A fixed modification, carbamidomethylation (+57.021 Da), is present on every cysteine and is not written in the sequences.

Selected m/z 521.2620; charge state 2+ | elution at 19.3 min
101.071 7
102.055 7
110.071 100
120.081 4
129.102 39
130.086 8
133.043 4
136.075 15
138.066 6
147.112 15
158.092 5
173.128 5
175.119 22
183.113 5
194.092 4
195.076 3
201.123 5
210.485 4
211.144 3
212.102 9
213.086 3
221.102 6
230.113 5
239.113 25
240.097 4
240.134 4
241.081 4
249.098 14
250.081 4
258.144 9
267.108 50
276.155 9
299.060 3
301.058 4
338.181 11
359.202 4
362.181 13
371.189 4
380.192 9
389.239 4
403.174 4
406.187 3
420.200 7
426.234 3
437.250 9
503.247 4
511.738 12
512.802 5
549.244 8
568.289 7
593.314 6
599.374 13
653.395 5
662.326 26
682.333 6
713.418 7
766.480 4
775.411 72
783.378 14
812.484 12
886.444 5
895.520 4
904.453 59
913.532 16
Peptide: HEIIENMR
Probability: 0.99
Theoretical neutral mass: 1040.5073 Da
Matched intensity: 55%
Bonds covered: 6 of 7
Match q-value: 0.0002
Residues the ladder does not order: N6-M7
Peaks accounted for:
102.055 imm E
110.071 imm H
158.092 y1-NH3
175.119 y1
239.113 a2
249.098 b2-H2O
267.108 b2
362.181 b3-H2O
380.192 b3
403.174 y3-NH3
420.200 y3
549.244 y4
662.326 y5
775.411 y6
886.444 y7-H2O
904.453 y7
Likely co-fragmented peptide: KTVNPLIEK (2+, m/z 521.32): y1 147.112, y2 276.155, y3 389.239, y5 599.374, b6 653.395, y6 713.418, b7 766.480, y7 812.484, b8 895.520, y8 913.532

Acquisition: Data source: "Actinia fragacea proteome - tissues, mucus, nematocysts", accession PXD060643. Sample from Actinia fragacea. The sample: material: nematocysts; extract: SDT buffer protein extract, trypsin digest. The digestion used trypsin. Recorded on Q Exactive HF.